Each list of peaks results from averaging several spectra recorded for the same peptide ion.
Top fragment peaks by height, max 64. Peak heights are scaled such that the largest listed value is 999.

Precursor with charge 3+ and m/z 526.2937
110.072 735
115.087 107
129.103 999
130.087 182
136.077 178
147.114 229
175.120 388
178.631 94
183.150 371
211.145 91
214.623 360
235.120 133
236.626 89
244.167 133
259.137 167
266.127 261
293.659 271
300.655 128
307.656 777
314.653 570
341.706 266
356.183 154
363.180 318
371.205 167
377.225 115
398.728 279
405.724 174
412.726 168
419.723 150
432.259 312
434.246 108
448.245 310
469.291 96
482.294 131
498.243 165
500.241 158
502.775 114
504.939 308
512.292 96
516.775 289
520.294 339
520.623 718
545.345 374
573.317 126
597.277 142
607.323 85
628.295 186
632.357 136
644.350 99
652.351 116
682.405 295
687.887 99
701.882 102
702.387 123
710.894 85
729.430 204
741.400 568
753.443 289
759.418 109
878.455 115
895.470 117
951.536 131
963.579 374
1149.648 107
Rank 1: RRDGEPIAHLTGVR (0.99)
Mods: none; Formula: C66H113N25O20; Monoisotopic mass: 1575.8594 Da; Matched intensity: 51%; Protein: Release factor glutamine methyltransferase (prmC, P0ACC1); Taxon: Escherichia coli; Order not shown by the fragments: R2-D3, G4-E5, T11-G12
Explained peaks:
* 307.656 = b5^2
* 110.072 = immonium H
* 520.623 = precursor-NH3^3
* 175.120 = y1
* 545.345 = y5
* 963.579 = y9
* 183.150 = int(PI-CO)
* 214.623 = b3^2
* 520.294 = precursor-H2O^3
* 432.259 = y4
* 448.245 = b8^2
* 682.405 = y6
* 753.443 = y7
* 516.775 = b9^2
* 341.706 = y6^2
* 412.726 = b7^2
* 356.183 = b6^2
* 597.277 = b5-NH3
* 482.294 = y9^2
* 573.317 = b10^2
* 702.387 = b13^2 13C
* 652.351 = b12^2
* 377.225 = y7^2
* 878.455 = b8-NH3
* 1149.648 = y11
* 701.882 = b13^2
* 211.145 = int(PI)
* 710.894 = y13^2

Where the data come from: The material is from Escherichia coli. Spectra were acquired by HCD fragmentation.